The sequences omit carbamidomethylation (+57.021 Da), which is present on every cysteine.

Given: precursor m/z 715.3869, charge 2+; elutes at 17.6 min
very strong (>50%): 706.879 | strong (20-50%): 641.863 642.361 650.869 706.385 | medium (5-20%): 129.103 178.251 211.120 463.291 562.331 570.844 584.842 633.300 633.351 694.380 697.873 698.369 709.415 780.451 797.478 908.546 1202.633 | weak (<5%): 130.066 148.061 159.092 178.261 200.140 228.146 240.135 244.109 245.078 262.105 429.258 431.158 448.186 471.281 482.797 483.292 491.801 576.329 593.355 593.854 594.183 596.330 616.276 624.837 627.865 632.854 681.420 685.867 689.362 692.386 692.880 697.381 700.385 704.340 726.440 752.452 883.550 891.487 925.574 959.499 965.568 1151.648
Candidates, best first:
- ARSRAALAKGWNE (secure, 99%)
PTMs: none
Theoretical neutral mass: 1428.7586 Da
Precursor error: +0.5 ppm
Backbone bonds with an ion: 8 of 12
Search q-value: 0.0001
Source protein: Something about silencing protein 10 (UTP3, Q9NQZ2)
Position in protein: 54-66
Organism: Homo sapiens
Neutral mass: 1428.759 Da
Identified fragments: y1 at 148.061; imm. W at 159.092; internal AK at 200.140; b2-NH3 at 211.120; b2 at 228.146; internal GW at 244.109; y2-NH3 at 245.078; y2 at 262.105; y3-NH3 at 431.158; y3 at 448.186; b9^2 at 463.291; b4 at 471.281; b10-H2O^2 at 482.797; b10-NH3^2 at 483.292; b10^2 at 491.801; b11-NH3^2 at 576.329; b11^2 at 584.842; b6-NH3 at 596.330; y5-NH3 at 616.276; b12-H2O^2 at 632.854; y5 at 633.300; b12-NH3^2 at 633.351; b12^2 at 641.863; b12^2 isotope at 642.361; y6 at 704.340; p-H2O^2 at 706.385; p-NH3^2 at 706.879; b7-NH3 at 709.415; b7 at 726.440; b8-NH3 at 780.451; b8 at 797.478; b9-NH3 at 908.546; b9 at 925.574; y9 at 959.499; b10-NH3 at 965.568; b11-NH3 at 1151.648; y11 at 1202.633

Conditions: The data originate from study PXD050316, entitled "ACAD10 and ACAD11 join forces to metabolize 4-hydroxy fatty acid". The sample originates from Homo sapiens. Experimental condition: material: cell lysate affinity pull-down; extract: anti-HA pull-down. The peptides result from digestion with Glu-C. Acquired on Orbitrap Fusion Lumos with HCD.